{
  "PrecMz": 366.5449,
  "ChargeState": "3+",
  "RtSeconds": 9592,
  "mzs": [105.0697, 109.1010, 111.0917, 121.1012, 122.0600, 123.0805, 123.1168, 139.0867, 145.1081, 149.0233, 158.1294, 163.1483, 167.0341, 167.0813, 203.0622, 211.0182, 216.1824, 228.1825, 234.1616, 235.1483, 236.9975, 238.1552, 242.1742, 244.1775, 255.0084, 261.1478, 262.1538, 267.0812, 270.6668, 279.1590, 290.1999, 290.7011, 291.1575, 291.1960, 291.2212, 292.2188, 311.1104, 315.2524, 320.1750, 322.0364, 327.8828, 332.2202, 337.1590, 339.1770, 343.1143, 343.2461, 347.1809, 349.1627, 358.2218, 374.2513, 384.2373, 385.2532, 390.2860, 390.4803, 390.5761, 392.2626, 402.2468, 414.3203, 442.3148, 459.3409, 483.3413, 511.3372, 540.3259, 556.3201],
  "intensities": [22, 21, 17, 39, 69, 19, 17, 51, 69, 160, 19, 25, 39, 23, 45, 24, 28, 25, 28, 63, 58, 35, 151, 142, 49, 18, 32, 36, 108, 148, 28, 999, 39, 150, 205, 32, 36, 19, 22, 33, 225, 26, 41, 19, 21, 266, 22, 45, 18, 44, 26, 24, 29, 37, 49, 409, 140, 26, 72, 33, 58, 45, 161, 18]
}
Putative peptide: (itraq4)-VVVS(ph)PTK(itraq4)
Certainty: 95%
Elemental formula: C41[13C]6H85N10[15N]2O15P
Monoisotopic mass: 1096.6137 Da
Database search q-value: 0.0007
Source protein: Nucleolin (NCL, P19338)
Location: 64-70
Organism: Homo sapiens
Measured neutral mass: 1096.613 Da
Stretches of unproven order: S4-P5, T6-K7
Annotated peaks:
ion	m/z
intact tag	145.11
a1	216.18
b1	244.18
a2	315.25
b2	343.25
y2-H2O	374.25
y2	392.26
a3	414.32
b3	442.31
b4-H3PO4	511.34

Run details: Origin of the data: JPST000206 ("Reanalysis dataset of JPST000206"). Taxon: Homo sapiens. Experimental condition: strain: HCT116; material: cells; extract: IMAC phosphopeptide enrichment; itraq mix: metastatic clone (116, 117) and non-metastatic parent clone (114, 115). Protease used: trypsin. Which instrument? LTQ Orbitrap Velos.